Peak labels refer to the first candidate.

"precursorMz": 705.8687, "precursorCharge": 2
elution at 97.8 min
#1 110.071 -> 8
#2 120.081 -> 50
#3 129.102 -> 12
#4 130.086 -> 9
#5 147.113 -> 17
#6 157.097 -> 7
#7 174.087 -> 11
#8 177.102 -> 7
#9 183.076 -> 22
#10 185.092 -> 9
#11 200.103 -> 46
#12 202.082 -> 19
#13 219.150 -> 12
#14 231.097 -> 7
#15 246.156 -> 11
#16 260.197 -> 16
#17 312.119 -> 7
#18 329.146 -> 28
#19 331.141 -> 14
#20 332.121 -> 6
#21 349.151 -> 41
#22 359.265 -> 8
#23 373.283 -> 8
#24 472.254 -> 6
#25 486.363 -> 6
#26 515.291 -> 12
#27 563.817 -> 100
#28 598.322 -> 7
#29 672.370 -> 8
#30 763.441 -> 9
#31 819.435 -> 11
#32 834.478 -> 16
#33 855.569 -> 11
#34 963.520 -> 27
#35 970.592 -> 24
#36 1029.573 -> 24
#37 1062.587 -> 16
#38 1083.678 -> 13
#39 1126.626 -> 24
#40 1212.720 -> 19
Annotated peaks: 147.113 y1 +K; 260.197 y2 +L; 359.265 y3 +V; 763.441 y7; 834.478 y8 +A; 963.520 y9 +E; 1062.587 y10 +V; 202.082 b2 +NS; 349.151 b3 +F; 129.102 y1-H2O; 130.086 y1-NH3; 331.141 b3-H2O; 332.121 b3-NH3; 174.087 a2; 120.081 immonium F
Sequence: NSFVEASMSVVLK (99%)
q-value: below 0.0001 | Residues the ladder does not order: N1-S2, S7-V10
Likely also present: AQEIDGQALLLLK (2+, m/z 706.41): 200.103 b2; 329.146 b3; 373.283 y3; 486.363 y4; 855.569 y8; 970.592 y9; 1083.678 y10; 1212.720 y11

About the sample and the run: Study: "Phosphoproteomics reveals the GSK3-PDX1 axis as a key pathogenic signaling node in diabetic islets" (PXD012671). Species in the dataset: Homo sapiens and Mus musculus. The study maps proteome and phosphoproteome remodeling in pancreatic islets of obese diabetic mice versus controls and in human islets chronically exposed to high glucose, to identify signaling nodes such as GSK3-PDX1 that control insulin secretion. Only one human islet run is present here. Sample details: material: pancreatic islets. Enzyme: trypsin. MS/MS on Q Exactive, fragmentation by HCD.